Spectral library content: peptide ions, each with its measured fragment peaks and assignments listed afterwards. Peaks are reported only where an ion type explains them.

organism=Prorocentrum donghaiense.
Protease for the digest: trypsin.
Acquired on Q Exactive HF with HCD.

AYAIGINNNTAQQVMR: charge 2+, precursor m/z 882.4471
(136.08,16%) immonium Y,
(175.12,15%) y1,
(207.11,41%) a2,
(235.11,100%) b2,
(242.15,10%) internal-AIG,
(306.14,80%) b3,
(732.39,12%) y6,
(833.43,10%) y7,
(947.46,16%) y8,
(1061.51,34%) y9,
(1175.57,65%) y10,
(1345.66,68%) y12
Match probability: 0.99

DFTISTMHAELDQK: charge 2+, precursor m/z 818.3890
(101.07,25%) immonium Q,
(102.06,17%) immonium E,
(110.07,32%) immonium H,
(120.08,55%) immonium F,
(129.10,79%) y1-H2O,
(130.09,32%) y1-NH3,
(147.11,51%) y1,
(173.13,16%) internal-IS-CO,
(187.14,34%) internal-TI-CO,
(197.13,12%) internal-TI-H2O,
(201.09,12%) internal-AE,
(201.12,26%) internal-IS,
(215.14,30%) internal-TI,
(229.12,17%) internal-LD,
(235.11,100%) a2,
(243.13,11%) internal-EL,
(244.09,11%) internal-DQ,
(257.16,34%) y2-H2O,
(258.14,61%) y2-NH3,
(263.10,74%) b2,
(275.17,36%) y2,
(346.14,80%) b3-H2O,
(364.15,69%) b3,
(390.20,12%) y3,
(459.23,18%) b4-H2O,
(503.28,16%) y4,
(632.32,13%) y5,
(703.36,22%) y6,
(840.42,29%) y7,
(971.46,14%) y8,
(1072.52,18%) y9,
(1159.54,46%) y10,
(1361.59,10%) b12
Match probability: 0.99

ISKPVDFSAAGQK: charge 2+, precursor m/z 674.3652
(101.07,7%) immonium Q,
(120.08,10%) immonium F,
(129.10,100%) y1-H2O,
(130.09,8%) y1-NH3,
(147.11,14%) y1,
(173.13,6%) a2,
(201.12,4%) b2,
(312.15,3%) internal-PVD,
(313.19,13%) internal-SKP,
(332.19,3%) y3,
(403.23,2%) y4,
(429.23,5%) b8-NH3++,
(561.30,5%) y6,
(623.35,2%) b6-NH3,
(708.36,5%) y7,
(823.39,3%) y8,
(922.46,3%) y9,
(1019.51,42%) y10
Match probability: 0.99

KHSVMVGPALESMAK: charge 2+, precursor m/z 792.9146
(104.05,10%) immonium M,
(110.07,83%) immonium H,
(129.10,100%) y1-H2O,
(130.09,26%) y1-NH3,
(147.11,68%) y1,
(200.14,10%) y2-H2O,
(201.12,8%) y2-NH3,
(218.15,37%) y2,
(249.13,9%) b2-NH3,
(266.16,64%) b2,
(324.17,10%) internal-HSV,
(349.19,12%) y3,
(353.19,10%) b3,
(417.22,83%) internal-SVMV,
(436.22,30%) y4,
(452.26,7%) b4,
(565.27,9%) y5,
(846.43,30%) y8,
(903.46,78%) y9,
(1002.53,24%) y10,
(1133.56,27%) y11,
(1232.63,13%) y12,
(1301.67,8%) y13-H2O,
(1319.67,61%) y13
Match probability: 0.99

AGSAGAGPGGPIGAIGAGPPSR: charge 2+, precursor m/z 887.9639
(101.07,8%) a2,
(127.09,6%) internal-GP-CO,
(129.07,6%) b2,
(155.08,7%) internal-GP,
(175.12,34%) y1,
(198.09,21%) b3-H2O,
(200.10,7%) internal-AGA,
(212.10,9%) internal-GPG,
(216.10,20%) b3,
(268.16,6%) internal-GPI,
(269.12,33%) b4-H2O,
(283.14,9%) internal-GAGP,
(316.16,6%) a5,
(326.14,26%) b5-H2O,
(339.20,6%) internal-PIGA,
(344.16,9%) b5,
(397.18,40%) b6-H2O,
(415.19,6%) b6,
(422.24,11%) internal-PGGPI,
(454.20,30%) b7-H2O,
(456.26,39%) y4,
(479.26,21%) internal-PGGPIG,
(513.28,47%) y5,
(584.31,9%) y6,
(641.33,83%) y7,
(665.30,21%) b10-H2O,
(683.31,6%) b10,
(754.42,41%) y8,
(825.46,22%) y9,
(882.48,96%) y10,
(1092.62,82%) y12,
(1149.64,39%) y13,
(1206.65,23%) y14,
(1303.71,100%) y15,
(1360.73,87%) y16,
(1431.76,8%) y17
Match probability: 0.99

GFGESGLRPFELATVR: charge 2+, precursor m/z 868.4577
(120.08,52%) immonium F,
(158.09,13%) y1-NH3,
(171.11,11%) internal-GL,
(173.13,8%) internal-TV-CO,
(175.12,100%) y1,
(177.10,16%) a2,
(187.07,16%) internal-GE,
(201.12,12%) internal-TV,
(205.10,11%) b2,
(257.16,16%) y2-NH3,
(262.12,12%) b3,
(358.21,12%) y3-NH3,
(559.36,31%) y5,
(673.38,12%) y12++,
(804.41,42%) b8,
(859.45,11%) precursor-H2O++,
(859.94,9%) precursor-NH3++,
(932.52,69%) y8,
(1071.59,12%) y9-NH3,
(1177.56,18%) b11,
(1241.68,8%) y11-NH3,
(1328.73,8%) y12-NH3,
(1361.67,12%) b13,
(1462.71,8%) b14,
(1533.80,13%) a15,
(1561.81,17%) b15
Match probability: 0.99